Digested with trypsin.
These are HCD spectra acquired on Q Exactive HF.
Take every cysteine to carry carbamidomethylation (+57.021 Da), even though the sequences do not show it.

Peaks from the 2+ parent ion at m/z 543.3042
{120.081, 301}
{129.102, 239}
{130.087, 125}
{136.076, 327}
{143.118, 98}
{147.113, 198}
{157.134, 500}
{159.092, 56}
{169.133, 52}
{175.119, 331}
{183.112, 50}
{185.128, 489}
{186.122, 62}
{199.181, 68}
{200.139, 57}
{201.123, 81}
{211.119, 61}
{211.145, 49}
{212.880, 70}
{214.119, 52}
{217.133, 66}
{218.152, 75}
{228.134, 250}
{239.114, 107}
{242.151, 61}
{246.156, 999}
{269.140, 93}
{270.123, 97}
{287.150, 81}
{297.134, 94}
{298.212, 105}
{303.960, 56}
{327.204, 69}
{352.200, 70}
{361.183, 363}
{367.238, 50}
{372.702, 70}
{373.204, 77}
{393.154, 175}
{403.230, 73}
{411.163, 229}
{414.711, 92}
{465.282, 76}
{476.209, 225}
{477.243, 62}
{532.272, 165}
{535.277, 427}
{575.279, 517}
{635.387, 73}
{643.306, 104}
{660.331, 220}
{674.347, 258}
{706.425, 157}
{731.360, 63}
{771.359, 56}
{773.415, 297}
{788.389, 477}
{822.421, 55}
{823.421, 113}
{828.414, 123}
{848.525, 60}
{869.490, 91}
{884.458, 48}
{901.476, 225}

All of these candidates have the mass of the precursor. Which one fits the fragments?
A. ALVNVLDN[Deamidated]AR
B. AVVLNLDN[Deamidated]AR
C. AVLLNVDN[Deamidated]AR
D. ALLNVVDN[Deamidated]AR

D, peptide ALLNVVDN[Deamidated]AR. Counting the matched b and y ions gives 6 for A, 4 for B, 5 for C and 10 for D.

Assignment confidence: 99%
Peak annotations: 246.16 is y2, 575.28 is y5, 157.13 is a2, 185.13 is b2, 788.39 is y7, 361.18 is y3, 175.12 is y1, 674.35 is y6, 228.13 is int LN, 476.21 is y4, 901.48 is y8, 823.42 is b8-17, 298.21 is b3, 327.20 is int LNV, 186.12 is int NV-28, 200.14 is int LN-28, 771.36 is y7-17, 214.12 is int NV